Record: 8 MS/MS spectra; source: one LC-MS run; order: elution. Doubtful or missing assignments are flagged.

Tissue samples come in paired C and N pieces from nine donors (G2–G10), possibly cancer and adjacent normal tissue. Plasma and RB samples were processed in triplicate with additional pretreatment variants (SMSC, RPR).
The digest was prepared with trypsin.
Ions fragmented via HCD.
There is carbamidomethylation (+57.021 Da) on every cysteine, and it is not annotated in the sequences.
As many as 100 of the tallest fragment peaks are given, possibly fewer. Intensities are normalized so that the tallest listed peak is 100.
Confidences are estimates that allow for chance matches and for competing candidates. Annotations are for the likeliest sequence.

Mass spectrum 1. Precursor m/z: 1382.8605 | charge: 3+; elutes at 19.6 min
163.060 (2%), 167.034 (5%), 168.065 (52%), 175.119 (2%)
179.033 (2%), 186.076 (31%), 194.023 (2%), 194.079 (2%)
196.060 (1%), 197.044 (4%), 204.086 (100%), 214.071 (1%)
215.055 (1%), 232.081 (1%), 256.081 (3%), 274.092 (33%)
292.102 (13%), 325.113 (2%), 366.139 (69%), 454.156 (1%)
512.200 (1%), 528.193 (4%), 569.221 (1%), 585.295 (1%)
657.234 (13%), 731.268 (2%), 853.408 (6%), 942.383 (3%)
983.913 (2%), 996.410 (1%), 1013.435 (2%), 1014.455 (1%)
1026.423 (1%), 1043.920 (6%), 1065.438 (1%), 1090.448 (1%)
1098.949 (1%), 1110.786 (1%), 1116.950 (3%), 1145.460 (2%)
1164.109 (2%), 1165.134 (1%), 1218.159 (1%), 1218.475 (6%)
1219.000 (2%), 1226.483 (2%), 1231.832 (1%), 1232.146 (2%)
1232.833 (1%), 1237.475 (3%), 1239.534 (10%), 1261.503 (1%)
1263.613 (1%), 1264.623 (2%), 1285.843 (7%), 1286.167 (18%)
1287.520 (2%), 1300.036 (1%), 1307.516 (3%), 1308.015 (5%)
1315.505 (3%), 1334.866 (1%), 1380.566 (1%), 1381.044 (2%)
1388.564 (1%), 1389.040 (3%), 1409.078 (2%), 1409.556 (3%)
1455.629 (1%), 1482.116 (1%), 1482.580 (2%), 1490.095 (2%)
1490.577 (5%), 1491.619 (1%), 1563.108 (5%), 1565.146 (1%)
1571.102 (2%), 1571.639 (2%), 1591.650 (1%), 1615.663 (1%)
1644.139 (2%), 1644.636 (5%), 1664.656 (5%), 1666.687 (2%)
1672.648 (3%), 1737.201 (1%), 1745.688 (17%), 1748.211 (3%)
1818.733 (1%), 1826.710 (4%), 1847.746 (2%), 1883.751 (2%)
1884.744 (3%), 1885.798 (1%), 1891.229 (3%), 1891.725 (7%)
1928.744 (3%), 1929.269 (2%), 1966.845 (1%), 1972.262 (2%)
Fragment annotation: 175.12 [y_1] | 585.30 [y_4] | 853.41 [y_7] | 1013.44 [y_8] | 1239.53 [y_10] | 1455.63 [y_12] | 1615.66 [y_13] | 1826.71 [y_15] | 996.41 [y_8-NH3] | 168.07 [HexNAc-2H2O] | 186.08 [HexNAc-H2O] | 204.09 [HexNAc] | 274.09 [NeuAc-H2O] | 292.10 [NeuAc] | 366.14 [HexHexNAc] | 512.20 [HexHexNAcFuc] | 528.19 [Hex2HexNAc] | 657.23 [HexHexNAcNeuAc] | 942.38 [Y0²⁺] | 1043.92 [Y1²⁺] | 1116.95 [Y1+Fuc²⁺] | 1145.46 [Y2²⁺] | 1218.48 [Y2+Fuc²⁺] | 1226.48 [Y3²⁺] | 1307.52 [Y4²⁺] | 1388.56 [Y5²⁺] | 1883.75 [Y0] | 1308.02 [Y4²⁺ 13C] | 1884.74 [Y0 13C]
Interpretation: GPN[+2262.8143]CSEPECPGNCHLR (0.90)
Elemental formula: C160H256N32O89S3; Bond coverage: 8 of 15

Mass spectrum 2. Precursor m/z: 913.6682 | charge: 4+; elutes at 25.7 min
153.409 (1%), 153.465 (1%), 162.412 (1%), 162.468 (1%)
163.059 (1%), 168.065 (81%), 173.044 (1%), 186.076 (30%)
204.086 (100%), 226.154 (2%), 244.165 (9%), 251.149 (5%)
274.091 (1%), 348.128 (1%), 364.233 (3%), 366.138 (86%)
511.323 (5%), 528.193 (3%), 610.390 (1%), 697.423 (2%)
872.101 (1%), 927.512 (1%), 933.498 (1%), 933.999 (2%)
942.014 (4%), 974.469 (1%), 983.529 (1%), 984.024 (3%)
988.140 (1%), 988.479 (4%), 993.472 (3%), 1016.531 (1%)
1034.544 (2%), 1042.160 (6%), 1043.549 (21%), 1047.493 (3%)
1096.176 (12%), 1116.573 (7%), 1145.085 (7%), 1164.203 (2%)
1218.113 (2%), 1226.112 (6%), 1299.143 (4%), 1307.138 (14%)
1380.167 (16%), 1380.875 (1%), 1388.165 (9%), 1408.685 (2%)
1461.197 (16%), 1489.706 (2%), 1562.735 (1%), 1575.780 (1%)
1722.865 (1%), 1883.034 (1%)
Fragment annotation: 244.17 [y_2] | 511.32 [y_5] | 610.39 [y_6] | 697.42 [y_7] | 927.51 [y_9] | 251.15 [b_2] | 364.23 [b_3] | 226.15 [y_2-H2O] | 168.07 [HexNAc-2H2O] | 186.08 [HexNAc-H2O] | 204.09 [HexNAc] | 366.14 [HexHexNAc] | 528.19 [Hex2HexNAc] | 942.01 [Y0²⁺] | 1043.55 [Y1²⁺] | 1116.57 [Y1+Fuc²⁺] | 1145.09 [Y2²⁺] | 1218.11 [Y2+Fuc²⁺] | 1226.11 [Y3²⁺] | 1307.14 [Y4²⁺] | 1388.17 [Y5²⁺]
Interpretation: LHINHNN[+1768.6395]LTESVGPLPK (0.90)
Elemental formula: C151H247N29O74; Bond coverage: 7 of 16

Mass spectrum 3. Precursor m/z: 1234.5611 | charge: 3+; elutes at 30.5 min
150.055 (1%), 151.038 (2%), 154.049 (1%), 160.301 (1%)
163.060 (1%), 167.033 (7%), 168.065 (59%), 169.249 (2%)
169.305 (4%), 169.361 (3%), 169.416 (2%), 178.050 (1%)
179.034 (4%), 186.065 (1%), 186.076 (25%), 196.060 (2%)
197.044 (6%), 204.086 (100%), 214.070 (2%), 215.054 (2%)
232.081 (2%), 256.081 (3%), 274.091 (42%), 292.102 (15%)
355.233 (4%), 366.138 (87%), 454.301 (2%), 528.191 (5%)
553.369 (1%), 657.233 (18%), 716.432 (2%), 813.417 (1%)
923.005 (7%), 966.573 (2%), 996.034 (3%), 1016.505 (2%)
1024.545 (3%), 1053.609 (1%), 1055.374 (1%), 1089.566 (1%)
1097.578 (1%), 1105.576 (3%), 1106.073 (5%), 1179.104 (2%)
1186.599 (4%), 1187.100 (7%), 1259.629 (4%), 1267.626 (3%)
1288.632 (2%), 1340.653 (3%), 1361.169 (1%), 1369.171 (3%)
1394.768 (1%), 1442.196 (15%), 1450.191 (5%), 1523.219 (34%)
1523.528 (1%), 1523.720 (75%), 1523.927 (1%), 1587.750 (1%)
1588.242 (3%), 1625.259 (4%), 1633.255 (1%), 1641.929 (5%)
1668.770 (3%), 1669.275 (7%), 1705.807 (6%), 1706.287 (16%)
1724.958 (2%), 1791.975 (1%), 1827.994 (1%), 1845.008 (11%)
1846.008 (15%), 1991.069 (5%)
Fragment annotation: 813.42 [y_7] | 1089.57 [y_9] | 355.23 [b_3] | 454.30 [b_4] | 553.37 [b_5] | 716.43 [b_6] | 966.57 [b_8] | 1053.61 [b_9] | 1394.77 [b_12] | 168.07 [HexNAc-2H2O] | 186.08 [HexNAc-H2O] | 204.09 [HexNAc] | 274.09 [NeuAc-H2O] | 292.10 [NeuAc] | 366.14 [HexHexNAc] | 528.19 [Hex2HexNAc] | 657.23 [HexHexNAcNeuAc] | 923.01 [Y1²⁺] | 996.03 [Y1+Fuc²⁺] | 1024.55 [Y2²⁺] | 1097.58 [Y2+Fuc²⁺] | 1105.58 [Y3²⁺] | 1186.60 [Y4²⁺] | 1267.63 [Y5²⁺] | 1641.93 [Y0] | 1845.01 [Y1] | 1991.07 [Y1+Fuc] | 1106.07 [Y3²⁺ 13C] | 1187.10 [Y4²⁺ 13C] | 1846.01 [Y1 13C]
Interpretation: LLQVVYLHSNN[+2059.7349]ITK (0.90)
Elemental formula: C154H253N25O78; Bond coverage: 8 of 13

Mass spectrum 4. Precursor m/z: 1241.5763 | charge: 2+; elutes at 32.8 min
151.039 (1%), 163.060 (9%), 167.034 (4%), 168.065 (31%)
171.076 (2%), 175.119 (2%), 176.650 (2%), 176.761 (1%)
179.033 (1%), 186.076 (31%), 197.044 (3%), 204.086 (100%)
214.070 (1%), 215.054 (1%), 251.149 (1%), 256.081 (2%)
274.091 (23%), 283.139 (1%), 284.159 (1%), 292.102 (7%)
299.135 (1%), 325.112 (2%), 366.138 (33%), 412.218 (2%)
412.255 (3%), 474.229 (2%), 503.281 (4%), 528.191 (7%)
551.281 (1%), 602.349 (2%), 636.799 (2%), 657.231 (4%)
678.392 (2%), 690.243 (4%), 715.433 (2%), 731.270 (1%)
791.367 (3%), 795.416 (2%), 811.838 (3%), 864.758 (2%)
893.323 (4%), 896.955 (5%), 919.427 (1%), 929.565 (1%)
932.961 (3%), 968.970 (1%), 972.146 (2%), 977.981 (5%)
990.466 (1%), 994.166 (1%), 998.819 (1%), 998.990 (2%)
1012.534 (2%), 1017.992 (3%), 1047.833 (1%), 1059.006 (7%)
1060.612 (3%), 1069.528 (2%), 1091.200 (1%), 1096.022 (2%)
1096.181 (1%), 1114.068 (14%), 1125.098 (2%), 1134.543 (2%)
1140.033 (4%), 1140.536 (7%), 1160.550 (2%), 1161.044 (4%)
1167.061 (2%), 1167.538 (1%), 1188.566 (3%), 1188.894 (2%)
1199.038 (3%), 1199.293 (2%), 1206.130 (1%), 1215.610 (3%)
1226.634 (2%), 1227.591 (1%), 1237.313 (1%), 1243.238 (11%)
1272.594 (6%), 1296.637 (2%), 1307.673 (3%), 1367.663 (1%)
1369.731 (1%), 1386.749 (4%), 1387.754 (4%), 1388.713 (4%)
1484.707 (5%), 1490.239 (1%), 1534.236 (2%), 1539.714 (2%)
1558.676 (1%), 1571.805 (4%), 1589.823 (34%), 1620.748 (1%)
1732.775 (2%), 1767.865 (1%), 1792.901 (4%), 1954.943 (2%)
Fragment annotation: 503.28 [y_4] | 602.35 [y_5] | 715.43 [y_6] | 929.57 [y_8] | 168.07 [HexNAc-2H2O] | 186.08 [HexNAc-H2O] | 204.09 [HexNAc] | 366.14 [HexHexNAc] | 528.19 [Hex2HexNAc] | 795.42 [Y1²⁺] | 896.96 [Y2²⁺] | 977.98 [Y3²⁺] | 1059.01 [Y4²⁺] | 1140.03 [Y5²⁺] | 1386.75 [Y0] | 1589.82 [Y1] | 1792.90 [Y2] | 1954.94 [Y3] | 1140.54 [Y5²⁺ 13C] | 1387.75 [Y0 13C]
Interpretation: EVNDTLLVNELK carrying about 1095 Da of N-glycan of unsettled composition (0.90)

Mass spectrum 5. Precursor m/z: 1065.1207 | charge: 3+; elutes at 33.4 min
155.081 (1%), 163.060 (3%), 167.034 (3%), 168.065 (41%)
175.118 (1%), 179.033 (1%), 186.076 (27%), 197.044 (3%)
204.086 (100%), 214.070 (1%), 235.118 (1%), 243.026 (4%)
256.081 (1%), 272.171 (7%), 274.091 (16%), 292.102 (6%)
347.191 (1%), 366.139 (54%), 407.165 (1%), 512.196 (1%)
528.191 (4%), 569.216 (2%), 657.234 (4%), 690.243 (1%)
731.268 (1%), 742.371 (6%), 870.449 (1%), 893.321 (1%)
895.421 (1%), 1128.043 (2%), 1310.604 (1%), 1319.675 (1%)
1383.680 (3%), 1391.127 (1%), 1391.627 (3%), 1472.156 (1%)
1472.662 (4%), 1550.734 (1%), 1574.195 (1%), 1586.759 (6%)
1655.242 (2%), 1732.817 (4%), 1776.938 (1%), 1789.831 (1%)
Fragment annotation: none made
Interpretation: unidentified

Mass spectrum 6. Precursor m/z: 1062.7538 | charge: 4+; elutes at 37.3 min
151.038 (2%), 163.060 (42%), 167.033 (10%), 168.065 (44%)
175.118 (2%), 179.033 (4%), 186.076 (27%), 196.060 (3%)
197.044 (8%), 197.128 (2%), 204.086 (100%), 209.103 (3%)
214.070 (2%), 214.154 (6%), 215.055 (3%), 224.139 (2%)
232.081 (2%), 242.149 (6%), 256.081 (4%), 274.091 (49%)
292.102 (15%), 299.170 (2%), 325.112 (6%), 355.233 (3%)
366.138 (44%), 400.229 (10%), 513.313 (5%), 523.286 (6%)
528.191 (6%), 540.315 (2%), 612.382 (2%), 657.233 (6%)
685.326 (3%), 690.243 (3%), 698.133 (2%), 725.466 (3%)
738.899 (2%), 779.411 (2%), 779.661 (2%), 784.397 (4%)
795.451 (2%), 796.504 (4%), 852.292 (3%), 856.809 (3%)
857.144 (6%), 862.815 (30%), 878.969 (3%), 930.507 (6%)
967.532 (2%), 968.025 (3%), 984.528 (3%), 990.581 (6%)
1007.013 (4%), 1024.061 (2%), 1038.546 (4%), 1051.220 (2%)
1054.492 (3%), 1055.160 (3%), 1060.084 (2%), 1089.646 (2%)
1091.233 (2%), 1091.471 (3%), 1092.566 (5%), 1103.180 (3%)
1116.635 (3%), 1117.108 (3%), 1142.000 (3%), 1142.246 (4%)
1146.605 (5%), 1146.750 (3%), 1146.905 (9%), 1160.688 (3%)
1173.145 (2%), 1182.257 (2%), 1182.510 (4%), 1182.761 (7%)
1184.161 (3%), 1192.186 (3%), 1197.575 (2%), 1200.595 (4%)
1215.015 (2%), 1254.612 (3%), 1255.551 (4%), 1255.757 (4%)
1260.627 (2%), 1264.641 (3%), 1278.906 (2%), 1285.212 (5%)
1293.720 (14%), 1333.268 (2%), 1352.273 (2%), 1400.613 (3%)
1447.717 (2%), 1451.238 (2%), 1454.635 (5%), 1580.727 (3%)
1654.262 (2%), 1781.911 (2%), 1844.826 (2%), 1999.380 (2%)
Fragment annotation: 175.12 [y_1] | 400.23 [y_4] | 513.31 [y_5] | 612.38 [y_6] | 725.47 [y_7] | 796.50 [y_8] | 990.58 [y_10] | 1089.65 [y_11] | 1160.69 [y_12] | 242.15 [b_2] | 355.23 [b_3] | 540.32 [b_5] | 224.14 [b_2-H2O] | 523.29 [b_5-NH3] | 214.15 [a_2] | 168.07 [HexNAc-2H2O] | 186.08 [HexNAc-H2O] | 204.09 [HexNAc] | 366.14 [HexHexNAc] | 528.19 [Hex2HexNAc] | 698.13 [Y2⁴⁺] | 862.82 [Y1³⁺] | 930.51 [Y2³⁺] | 984.53 [Y3³⁺] | 1038.55 [Y4³⁺] | 1092.57 [Y5³⁺] | 1192.19 [Y0²⁺] | 1293.72 [Y1²⁺] | 209.10 [internal-HA] | 299.17 [internal-INA]
Interpretation: QLINALQINNTAVGHALVLPAGR, glycosylated (about 1865 Da of glycan, composition uncertain) (0.90)

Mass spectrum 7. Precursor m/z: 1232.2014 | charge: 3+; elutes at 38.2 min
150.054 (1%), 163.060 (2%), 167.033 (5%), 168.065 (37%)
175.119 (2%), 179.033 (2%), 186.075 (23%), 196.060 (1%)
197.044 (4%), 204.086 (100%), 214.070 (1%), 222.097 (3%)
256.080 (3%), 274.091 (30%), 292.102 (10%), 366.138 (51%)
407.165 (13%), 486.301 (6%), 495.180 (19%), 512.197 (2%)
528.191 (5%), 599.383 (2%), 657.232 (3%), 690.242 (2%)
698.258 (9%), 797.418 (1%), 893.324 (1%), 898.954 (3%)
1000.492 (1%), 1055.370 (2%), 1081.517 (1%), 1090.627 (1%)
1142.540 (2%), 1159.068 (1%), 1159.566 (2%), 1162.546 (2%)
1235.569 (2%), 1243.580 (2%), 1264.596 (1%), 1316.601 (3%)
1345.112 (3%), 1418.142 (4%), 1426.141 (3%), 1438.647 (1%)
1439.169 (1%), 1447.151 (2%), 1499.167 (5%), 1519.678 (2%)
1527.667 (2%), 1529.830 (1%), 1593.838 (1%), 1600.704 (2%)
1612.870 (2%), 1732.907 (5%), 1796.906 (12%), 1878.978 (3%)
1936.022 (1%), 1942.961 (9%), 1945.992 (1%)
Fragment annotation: 175.12 [y_1] | 486.30 [y_4] | 599.38 [y_5] | 1090.63 [y_10] | 168.07 [HexNAc-2H2O] | 186.08 [HexNAc-H2O] | 204.09 [HexNAc] | 274.09 [NeuAc-H2O] | 292.10 [NeuAc] | 366.14 [HexHexNAc] | 512.20 [HexHexNAcFuc] | 528.19 [Hex2HexNAc] | 657.23 [HexHexNAcNeuAc] | 797.42 [Y0²⁺] | 898.95 [Y1²⁺] | 1000.49 [Y2²⁺] | 1081.52 [Y3²⁺] | 1162.55 [Y4²⁺] | 1243.58 [Y5²⁺] | 1593.84 [Y0] | 1796.91 [Y1] | 1942.96 [Y1+Fuc]
Interpretation: M[+15.9949]IEN[+2100.7615]GSLSFLPTLR (0.90)
Elemental formula: C151H248N24O79S; Bond coverage: 4 of 13

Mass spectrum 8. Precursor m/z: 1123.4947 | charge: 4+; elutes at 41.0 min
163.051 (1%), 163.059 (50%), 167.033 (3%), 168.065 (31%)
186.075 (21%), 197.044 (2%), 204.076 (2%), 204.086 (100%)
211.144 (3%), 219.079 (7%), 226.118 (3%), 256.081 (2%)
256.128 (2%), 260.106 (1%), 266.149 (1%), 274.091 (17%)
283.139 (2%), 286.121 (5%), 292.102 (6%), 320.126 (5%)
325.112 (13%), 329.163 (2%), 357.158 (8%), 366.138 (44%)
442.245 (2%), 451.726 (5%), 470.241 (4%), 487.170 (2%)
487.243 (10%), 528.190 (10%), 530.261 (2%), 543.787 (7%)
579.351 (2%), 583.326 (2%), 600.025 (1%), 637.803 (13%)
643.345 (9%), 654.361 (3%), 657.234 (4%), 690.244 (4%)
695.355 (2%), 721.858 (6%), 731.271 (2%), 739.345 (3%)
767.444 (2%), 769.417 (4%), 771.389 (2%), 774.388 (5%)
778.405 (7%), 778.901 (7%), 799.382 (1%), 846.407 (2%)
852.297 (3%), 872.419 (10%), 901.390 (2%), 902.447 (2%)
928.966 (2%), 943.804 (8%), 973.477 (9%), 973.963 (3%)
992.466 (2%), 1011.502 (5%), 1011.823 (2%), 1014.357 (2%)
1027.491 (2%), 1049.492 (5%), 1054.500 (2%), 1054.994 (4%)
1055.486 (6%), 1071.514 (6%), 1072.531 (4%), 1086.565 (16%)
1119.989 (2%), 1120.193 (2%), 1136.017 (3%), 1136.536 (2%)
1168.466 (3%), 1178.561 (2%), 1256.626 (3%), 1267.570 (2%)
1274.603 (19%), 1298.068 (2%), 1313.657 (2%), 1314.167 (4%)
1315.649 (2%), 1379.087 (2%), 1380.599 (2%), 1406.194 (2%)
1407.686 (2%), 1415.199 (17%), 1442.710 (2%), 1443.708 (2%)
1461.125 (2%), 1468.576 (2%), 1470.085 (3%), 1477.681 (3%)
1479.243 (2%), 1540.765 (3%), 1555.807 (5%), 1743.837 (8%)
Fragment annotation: 846.41 [y_8] | 1071.51 [y_10] | 1443.71 [y_14] | 1540.77 [y_15] | 219.08 [b_2] | 320.13 [b_3] | 530.26 [b_5] | 643.35 [b_6] | 774.39 [b_7] | 902.45 [b_8] | 973.48 [b_9] | 1086.57 [b_10] | 1442.71 [b_14] | 1555.81 [b_15] | 771.39 [y_7-H2O] | 1054.50 [y_10-NH3] | 256.13 [b_3-CH4SO] | 579.35 [b_6-CH4SO] | 168.07 [HexNAc-2H2O] | 186.08 [HexNAc-H2O] | 204.09 [HexNAc] | 366.14 [HexHexNAc] | 528.19 [Hex2HexNAc] | 799.38 [Y3⁴⁺] | 943.80 [Y1³⁺] | 1011.50 [Y2³⁺] | 1313.66 [Y0²⁺] | 1415.20 [Y1²⁺] | 211.14 [internal-PL] | 226.12 [internal-PQ] | 260.11 [internal-MQ] | 283.14 [internal-PQG] | 286.12 [internal-PMG] | 357.16 [internal-PMQ] | 470.24 [internal-PMGAL] | 583.33 [internal-PLLMQ] | 654.36 [internal-PLLMQA] | 1314.17 [Y0²⁺ 13C]
Interpretation: M[+15.9949]ATPLLMQALPMGALPQGPMQNATK plus an N-glycan near 1865 Da; its composition is open (0.90)